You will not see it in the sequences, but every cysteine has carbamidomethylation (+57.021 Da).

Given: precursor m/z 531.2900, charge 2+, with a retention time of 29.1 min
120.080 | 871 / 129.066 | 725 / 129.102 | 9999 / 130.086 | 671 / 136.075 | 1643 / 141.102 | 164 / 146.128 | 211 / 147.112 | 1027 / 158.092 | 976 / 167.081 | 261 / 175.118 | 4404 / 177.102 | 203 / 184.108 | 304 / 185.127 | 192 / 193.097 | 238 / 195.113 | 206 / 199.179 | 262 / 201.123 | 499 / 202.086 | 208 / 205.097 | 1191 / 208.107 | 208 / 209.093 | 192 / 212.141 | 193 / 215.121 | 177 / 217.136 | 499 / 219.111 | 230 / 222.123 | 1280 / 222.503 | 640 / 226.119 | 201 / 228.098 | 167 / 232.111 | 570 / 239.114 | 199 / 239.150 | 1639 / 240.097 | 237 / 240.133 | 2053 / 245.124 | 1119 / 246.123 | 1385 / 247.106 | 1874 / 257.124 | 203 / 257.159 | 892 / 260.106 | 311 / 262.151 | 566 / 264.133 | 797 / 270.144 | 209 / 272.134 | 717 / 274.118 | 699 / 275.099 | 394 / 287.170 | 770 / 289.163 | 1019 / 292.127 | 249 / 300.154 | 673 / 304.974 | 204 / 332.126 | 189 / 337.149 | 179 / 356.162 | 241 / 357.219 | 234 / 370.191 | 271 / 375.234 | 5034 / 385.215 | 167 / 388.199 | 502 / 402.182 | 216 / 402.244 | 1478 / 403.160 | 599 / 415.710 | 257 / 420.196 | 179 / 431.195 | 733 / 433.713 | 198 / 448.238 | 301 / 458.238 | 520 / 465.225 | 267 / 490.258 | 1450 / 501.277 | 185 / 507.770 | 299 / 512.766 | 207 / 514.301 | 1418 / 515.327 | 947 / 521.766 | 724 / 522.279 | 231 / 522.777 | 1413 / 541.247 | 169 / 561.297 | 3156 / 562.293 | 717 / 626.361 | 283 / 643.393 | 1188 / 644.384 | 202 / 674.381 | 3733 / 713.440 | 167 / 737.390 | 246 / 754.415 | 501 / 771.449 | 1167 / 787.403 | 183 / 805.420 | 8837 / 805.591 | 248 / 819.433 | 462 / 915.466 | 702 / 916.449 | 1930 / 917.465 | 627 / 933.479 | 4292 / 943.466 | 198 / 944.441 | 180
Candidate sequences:
1. KQMLADISR: 99%
Modifications: none; Calculated monoisotopic mass: 1060.5699 Da; Error: -4.2 ppm; Cleavages seen: 8 of 8; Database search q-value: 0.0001; Protein: OTU domain-containing protein 6A (Otud6a, Q6IE21); Position in protein: 42-50; Species: Mus musculus; Order taken from the database: none
What each peak is:
- y1+, 175.12
- y2+, 262.15
- y3+, 375.23
- y4+, 490.26
- y5+, 561.30
- y6+, 674.38
- y7+, 805.42
- y8+, 933.48
- b2+, 257.16
- b3+, 388.20
- y1-NH3+, 158.09
- y2-NH3+, 245.12
- y3-H2O+, 357.22
- y7-H2O+, 787.40
- y8-H2O+, 915.47
- y8-NH3+, 916.45
- y8-H2O++, 458.24
- b2-H2O+, 239.15
- b2-NH3+, 240.13
- b3-H2O+, 370.19
- prec-NH3++, 522.78
- LA internal, 185.13
- IS internal, 201.12
- QM-CO internal, 232.11
- QM internal, 260.11
- LAD internal, 300.15
- MLAD internal, 431.20

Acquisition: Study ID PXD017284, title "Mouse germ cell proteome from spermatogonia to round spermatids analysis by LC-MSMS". Sample origin: Mus musculus. Recorded for this sample: material: male germ cells; fraction: fraction 3. Proteins were subjected to digestion with trypsin. MS instrument: Q Exactive HF | fragmentation: HCD.